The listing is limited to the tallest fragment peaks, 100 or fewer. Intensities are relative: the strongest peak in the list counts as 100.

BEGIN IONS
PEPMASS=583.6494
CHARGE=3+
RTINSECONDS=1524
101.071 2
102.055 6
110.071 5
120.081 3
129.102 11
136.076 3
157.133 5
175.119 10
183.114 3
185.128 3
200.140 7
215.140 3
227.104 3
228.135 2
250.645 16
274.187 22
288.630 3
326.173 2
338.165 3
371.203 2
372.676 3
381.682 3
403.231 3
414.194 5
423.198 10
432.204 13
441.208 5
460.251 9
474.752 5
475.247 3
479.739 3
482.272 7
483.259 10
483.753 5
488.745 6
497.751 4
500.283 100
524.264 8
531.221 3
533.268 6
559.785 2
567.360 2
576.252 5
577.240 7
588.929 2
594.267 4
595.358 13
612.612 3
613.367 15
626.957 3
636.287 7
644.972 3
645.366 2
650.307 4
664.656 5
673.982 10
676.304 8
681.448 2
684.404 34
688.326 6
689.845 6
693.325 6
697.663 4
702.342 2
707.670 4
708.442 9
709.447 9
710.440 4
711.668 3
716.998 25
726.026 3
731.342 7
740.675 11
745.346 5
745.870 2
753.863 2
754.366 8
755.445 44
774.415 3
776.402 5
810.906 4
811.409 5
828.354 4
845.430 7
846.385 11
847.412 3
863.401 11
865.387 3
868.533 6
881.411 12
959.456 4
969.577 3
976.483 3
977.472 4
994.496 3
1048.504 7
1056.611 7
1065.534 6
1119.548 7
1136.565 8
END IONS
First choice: QVNDHVSTIAAIPEVR
Probability: 99%
Monoisotopic mass: 1747.9217 Da
Mass error: +2.7 ppm
Explained intensity: 64%
Bonds covered: 12 of 15
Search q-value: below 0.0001
Organism: Akkermansia muciniphila
Measured neutral mass: 1747.926 Da
Order not shown by the fragments: Q1-V2, N3-H5
Labelled peaks: 101.071 = a(1), 102.055 = immonium E, 110.071 = immonium H, 157.133 = internal-IA-28, 175.119 = y(1), 185.128 = internal-IA, 200.140 = a(2), 215.140 = internal-TI, 227.104 = internal-PE, 228.135 = b(2), 250.645 = y(4)(2+), 274.187 = y(2), 288.630 = b(5)-18(2+), 326.173 = internal-PEV, 338.165 = b(6)-18(2+), 381.682 = b(7)-18(2+), 403.231 = y(3), 432.204 = b(8)-18(2+), 441.208 = b(8)(2+), 482.272 = y(4)-18, 483.259 = y(4)-17, 488.745 = b(9)-18(2+), 497.751 = b(9)(2+), 500.283 = y(4), 524.264 = b(10)-18(2+), 533.268 = b(10)(2+), 559.785 = b(11)-18(2+), 576.252 = b(5)-18, 577.240 = b(5)-17, 594.267 = b(5), 595.358 = y(5)-18, 613.367 = y(5), 676.304 = b(6)-17, 684.404 = y(6), 693.325 = b(6), 755.445 = y(7), 863.401 = b(8)-18, 868.533 = y(8), 881.411 = b(8), 969.577 = y(9), 976.483 = b(9)-18, 977.472 = b(9)-17, 994.496 = b(9), 1048.504 = b(10)-17, 1056.611 = y(10), 1065.534 = b(10), 1119.548 = b(11)-17, 1136.565 = b(11)
Probable co-eluting peptide: PRDIIILECTEAKAEGKPTSR, charge 4, m/z 582.57; its peaks: 460.251 = y(4), 645.366 = y(6), 708.442 = b(6), 774.415 = y(7)

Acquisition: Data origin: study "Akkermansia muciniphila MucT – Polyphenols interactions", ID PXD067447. The sample material stems from Akkermansia muciniphila ATCC BAA-835. Sample details: strain: MucT (ATCC BAA-835); material: cells; medium: basal medium; treatment: vehicle control; time: 21 h. Digested with trypsin. Fragmentation: HCD; instrument: Orbitrap Exploris 480.